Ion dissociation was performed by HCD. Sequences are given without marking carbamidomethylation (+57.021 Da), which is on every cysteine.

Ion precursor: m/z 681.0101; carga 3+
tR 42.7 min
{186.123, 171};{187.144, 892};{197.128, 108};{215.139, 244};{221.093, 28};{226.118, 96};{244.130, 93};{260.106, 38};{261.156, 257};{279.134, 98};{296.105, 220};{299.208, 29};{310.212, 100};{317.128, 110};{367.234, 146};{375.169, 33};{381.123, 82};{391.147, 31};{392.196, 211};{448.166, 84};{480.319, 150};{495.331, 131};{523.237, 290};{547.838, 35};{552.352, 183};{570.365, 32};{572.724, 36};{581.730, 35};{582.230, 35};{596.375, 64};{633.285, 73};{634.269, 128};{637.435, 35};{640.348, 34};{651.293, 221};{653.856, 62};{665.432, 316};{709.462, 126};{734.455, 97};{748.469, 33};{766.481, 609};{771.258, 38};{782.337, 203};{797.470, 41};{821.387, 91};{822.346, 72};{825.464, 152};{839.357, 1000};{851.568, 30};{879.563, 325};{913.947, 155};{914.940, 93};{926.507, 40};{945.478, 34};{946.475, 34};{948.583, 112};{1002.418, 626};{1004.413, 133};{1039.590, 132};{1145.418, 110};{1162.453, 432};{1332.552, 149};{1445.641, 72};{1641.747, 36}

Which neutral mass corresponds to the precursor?
Evaluating 3 × (m/z − 1.00728) gives 2040.008 Da.

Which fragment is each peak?
261.16 y2+ +NK, 392.20 y3+ +M, 523.24 y4+ +M, 651.29 y5+ +Q, 782.34 y6+ +M, 839.36 y7+ +G, 1002.42 y8+ +Y, 1162.45 y9+ +C, 581.73 y9++, 1332.55 y11+ +GI, 1445.64 y12+ +L, 1641.75 y14+ +PV, 821.39 y14++, 913.95 y16++ +GK, 215.14 b2+ +TI, 596.38 b6+, 709.46 b7+ +L, 766.48 b8+ +G, 879.56 b9+ +I, 1039.59 b10+ +C, 244.13 y2-NH3+, 375.17 y3-NH3+, 634.27 y5-NH3+, 1145.42 y9-NH3+, 197.13 b2-H2O+, 748.47 b8-H2O+, 187.14 a2+, 851.57 a9+, 186.12 internal GK, 221.09 internal YG, 260.11 internal MQ, 299.21 internal IGK, 310.21 internal PVL, 317.13 internal GMQ, 367.23 internal PVLG, 381.12 internal CYG, 391.15 internal MQM, 448.17 internal GMQM, 480.32 internal PVLGI, 640.35 internal PVLGIC, 582.23 y9++ isotope

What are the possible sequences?
TIGKPVLGICYGMQMMNK
Match probability: 99%

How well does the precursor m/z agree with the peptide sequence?
The m/z calculates to 681.0082, so the error is +2.7 ppm.

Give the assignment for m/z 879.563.
m/z 879.563 is b9+: the first 9 residues (TIGKPVLGI), charge 1+.

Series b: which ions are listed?
b2, b6, b7, b8, b9 and b10.